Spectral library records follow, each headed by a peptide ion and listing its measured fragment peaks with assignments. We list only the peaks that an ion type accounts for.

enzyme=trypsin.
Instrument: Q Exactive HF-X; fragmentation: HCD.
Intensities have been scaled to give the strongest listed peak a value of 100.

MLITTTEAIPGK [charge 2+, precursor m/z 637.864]
102.057:6[imm. E]  104.055:7[imm. M]  129.104:100[y1-H2O+]  130.088:13[y1-NH3+]
147.115:28[y1+]  186.126:25[y2-H2O+]  187.111:7[y2-NH3+]  204.137:45[y2+]
217.139:60[a2+]  245.135:57[b2+]  301.191:87[y3+]  358.218:10[b3+]
400.222:8[y8-NH3++]  414.275:7[y4+]  816.457:7[y8+]  917.507:25[y9+]
1030.579:12[y10+]
Confidence in the match: 99%